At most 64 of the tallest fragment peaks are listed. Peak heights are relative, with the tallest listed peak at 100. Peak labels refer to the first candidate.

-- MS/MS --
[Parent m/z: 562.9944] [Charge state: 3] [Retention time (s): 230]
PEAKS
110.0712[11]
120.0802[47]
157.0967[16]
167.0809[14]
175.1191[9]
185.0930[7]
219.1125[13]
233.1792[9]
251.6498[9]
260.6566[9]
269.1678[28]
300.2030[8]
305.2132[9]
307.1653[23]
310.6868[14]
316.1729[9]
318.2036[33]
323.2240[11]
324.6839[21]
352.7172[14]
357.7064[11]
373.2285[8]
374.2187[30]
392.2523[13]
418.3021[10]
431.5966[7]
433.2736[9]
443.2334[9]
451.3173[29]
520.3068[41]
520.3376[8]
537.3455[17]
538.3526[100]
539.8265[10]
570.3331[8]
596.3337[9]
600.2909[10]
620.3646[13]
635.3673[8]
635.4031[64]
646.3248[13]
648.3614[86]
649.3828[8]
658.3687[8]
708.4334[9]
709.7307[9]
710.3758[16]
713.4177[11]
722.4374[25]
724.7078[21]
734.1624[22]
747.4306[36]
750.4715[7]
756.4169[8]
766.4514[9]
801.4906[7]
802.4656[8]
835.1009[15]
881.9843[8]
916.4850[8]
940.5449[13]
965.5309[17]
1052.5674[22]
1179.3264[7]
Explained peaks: 451.3173 is y1 | 538.3526 is y2 | 635.4031 is y3 | 318.2036 is y3++ | 722.4374 is y4 | 940.5449 is y6 | 392.2523 is b1 | 520.3068 is b2 | 648.3614 is b3 | 747.4306 is b4 | 965.5309 is b6 | 1052.5674 is b7 | 520.3376 is y2-H2O | 352.7172 is y4-H2O++ | 620.3646 is a3 | 157.0967 is internal SP-CO | 167.0809 is internal SP-H2O | 185.0930 is internal SP | 219.1125 is internal FA | 120.0802 is imm F | 305.2132 is whole tag
Top hit: [+304.2071]-SQQVFASPSK[+304.2071] (prob. 99%)
Modified residues: a TMTpro tag on the N-terminus and a TMTpro tag on K10
Elemental formula: C63[13C]14H125N15[15N]4O22
Calculated monoisotopic mass: 1685.9598 Da
Intensity explained: 55%
Backbone bonds with an ion: 8 of 9
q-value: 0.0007
Source protein: Uncharacterized protein KIAA0930 (KIAA0930, Q6ICG6)
Precursor neutral mass: 1685.961 Da
Order not shown by the fragments: F5-A6

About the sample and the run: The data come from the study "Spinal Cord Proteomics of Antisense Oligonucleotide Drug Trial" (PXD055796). Species sampled: Homo sapiens. Experimental condition: run type: fraction series; material: spinal cord tissue; extract: high-pH reversed-phase peptide fraction; fraction: 06. Proteins were proteolysed with trypsin. MS/MS on Orbitrap Astral, fragmentation by HCD.